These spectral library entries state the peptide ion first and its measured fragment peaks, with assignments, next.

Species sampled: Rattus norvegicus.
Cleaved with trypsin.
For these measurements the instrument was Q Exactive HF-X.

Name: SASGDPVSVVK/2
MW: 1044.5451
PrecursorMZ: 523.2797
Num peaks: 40
201.090 34
213.710 42
213.730 42
224.070 41
228.100 35 b3-H2O
242.080 65
246.110 64 b3
246.180 134 y2
260.090 261
266.150 69 PVS-H2O internal
284.160 119 PVS internal
285.120 60 b4-H2O
314.700 181 y6^2
315.210 31
331.130 30
345.260 70
355.240 46
357.140 39 SGDP internal
365.220 168
381.180 43
382.140 29
383.230 169 PVSV internal
400.150 69 b5-H2O
432.280 296 y4
433.290 53
454.310 38
456.210 58
460.250 38
482.300 117
531.350 74 y5
543.240 45
555.280 30
624.300 129
628.400 999 y6
642.310 100
741.380 49
743.430 122 y7
800.450 210 y8
887.480 496 y9
897.470 29
Conf.: 99%

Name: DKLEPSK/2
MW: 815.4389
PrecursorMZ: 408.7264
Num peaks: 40
201.120 205
209.090 301
214.600 55
214.620 47
216.130 97 a2
226.120 305 b2-H2O
227.100 139 b2-NH3
229.120 87
234.140 369
243.130 40
244.130 174 b2
252.170 49
270.180 40
304.160 71
313.190 113 y3-H2O
331.200 999 y3
339.200 123 b3-H2O
342.700 83 y6-NH3^2
345.180 49
351.210 135 y6^2
351.720 63
356.200 41
357.220 104 b3
371.190 53
373.210 142
391.210 51
399.720 87 precursor-H2O^2
400.700 49
414.240 51
442.230 352 y4-H2O
460.240 302 y4
466.240 43
486.260 110 b4
504.240 74
563.220 45
571.270 165
573.320 351 y5
583.310 50 b5
589.290 67
718.330 87
Conf.: 99%

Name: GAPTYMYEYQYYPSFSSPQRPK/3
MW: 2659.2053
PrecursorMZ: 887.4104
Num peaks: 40
244.170 47 y2
247.110 50
265.120 56 TY internal
267.120 74
275.100 51
292.130 141 YQ internal
293.110 103
295.110 72 YM internal
344.160 119 PTY-H2O internal
362.170 113 PTY internal
403.160 51
424.150 51 MYE internal
455.190 86 YQY internal
456.180 71
472.220 53 b5-H2O
493.210 77 PTYM internal
565.800 181 y10^2
584.230 70
625.380 156 y5
647.330 85 y11^2
712.410 100 y6
785.320 144 PTYMYE internal
799.440 195 y7
843.480 99
874.420 57 y14^2
946.510 83 y8
948.380 50
1020.470 59 y16^2
1033.550 127 y9
1034.540 48
1076.440 103 b9
1086.000 51 y17^2
1112.590 45 y10-H2O
1113.570 62 y10-NH3
1130.590 999 y10
1168.030 53
1239.500 60
1293.660 176 y11
1456.720 115 y12
1584.770 47 y13
Conf.: 99%

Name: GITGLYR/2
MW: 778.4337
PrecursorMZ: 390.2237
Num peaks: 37
206.090 38
210.120 15
213.800 42
213.820 25
227.140 24
229.130 14
249.160 26
254.150 16 b3-H2O
254.580 12
263.140 50
272.160 101 b3
274.190 40
278.150 23
286.150 19
288.200 36
305.170 23 y5^2
311.170 19 b4-H2O
321.160 164 y2-NH3
321.690 15
338.180 138 y2
339.190 14
355.070 68
357.700 14
373.190 35
381.220 69 precursor-H2O^2
407.230 19
434.240 28 y3-NH3
451.270 155 y3
473.250 22
491.260 36 y4-NH3
508.290 503 y4
565.310 69
584.690 22
591.330 45 y5-H2O
592.310 61 y5-NH3
609.330 999 y5
619.320 104
Conf.: 95%

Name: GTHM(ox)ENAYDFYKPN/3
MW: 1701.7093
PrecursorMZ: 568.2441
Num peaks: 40
201.120 86
207.110 99
213.090 158 y2-NH3
230.110 999 y2
231.110 71
235.110 401
251.100 92
263.100 371 DF internal
279.100 222
283.140 141
292.170 523
296.140 172 b3
311.130 77
324.640 86
329.630 72
338.630 105
356.640 189
358.210 392 y3
370.640 103 b7-NH3^2
379.150 80 b7^2
402.650 75
406.170 85
426.170 276
438.170 209
443.170 109 b4
508.220 77
521.270 281 y4
551.270 86
572.210 122 b5
599.220 72
622.250 86
623.800 108
668.350 196 y5
686.250 187 b6
691.330 94
693.290 237 b7-CH4SO
740.270 117 b7-NH3
757.290 483 b7
783.370 256 y6
784.360 107
Conf.: 99%